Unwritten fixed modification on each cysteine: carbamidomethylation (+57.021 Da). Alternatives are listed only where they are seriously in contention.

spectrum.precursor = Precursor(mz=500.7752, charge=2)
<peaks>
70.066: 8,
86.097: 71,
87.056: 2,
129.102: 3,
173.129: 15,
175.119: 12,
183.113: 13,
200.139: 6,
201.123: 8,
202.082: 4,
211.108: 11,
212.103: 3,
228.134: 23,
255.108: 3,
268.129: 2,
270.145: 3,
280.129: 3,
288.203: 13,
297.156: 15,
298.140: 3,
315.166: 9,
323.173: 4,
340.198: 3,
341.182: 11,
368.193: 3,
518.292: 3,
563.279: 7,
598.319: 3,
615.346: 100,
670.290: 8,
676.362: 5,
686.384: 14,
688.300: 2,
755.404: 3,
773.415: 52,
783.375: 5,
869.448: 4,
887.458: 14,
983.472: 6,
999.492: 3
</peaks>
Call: LNSAPTEIR (99%)
Monoisotopic mass: 999.5349 Da
Cleavages seen: 7 of 8
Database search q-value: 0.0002
Source protein: Putative Copper resistance D domain protein (NCAV_1576, A0A2K5ASY5)
Residues: 44-52
Observed mass: 999.536 Da
Stretches of unproven order: T6-E7
Interpreted peaks:
immonium P: 70.07
immonium L/I: 86.10
immonium N: 87.06
y1: 175.12
a2: 200.14
internal-NS: 202.08
b2-NH3: 211.11
b2: 228.13
internal-APT: 270.15
y2: 288.20
b3-H2O: 297.16
b3-NH3: 298.14
b3: 315.17
b4-H2O: 368.19
y4: 518.29
y5-NH3: 598.32
y5: 615.35
y6: 686.38
y7-H2O: 755.40
y7: 773.42
y8-H2O: 869.45
y8: 887.46

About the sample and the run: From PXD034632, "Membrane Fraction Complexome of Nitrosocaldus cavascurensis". Origin (species): Candidatus Nitrosocaldus cavascurensis. The study investigates the subunit composition of the archaeal ammonia monooxygenase (AMO) complex using blue-native PAGE complexome profiling of membrane protein complexes. This dataset covers the thermophilic ammonia-oxidizing archaeon Nitrosocaldus cavascurensis, grown as a bioreactor batch culture; selected gel bands from one membrane preparation were analysed by mass spectrometry. Sample conditions: material: cell membrane fraction; medium: freshwater medium with 1 mM ammonium chloride and 1 mM pyruvate; setting: bioreactor batch culture at 68 °C, pH 7.0; extract: n-dodecyl-beta-D-maltoside solubilized membrane proteins, blue-native PAGE gel bands. Digestion enzyme: trypsin. The mass spectrometer was Q Exactive HF. Note that fragments of known charge are reported as if singly charged.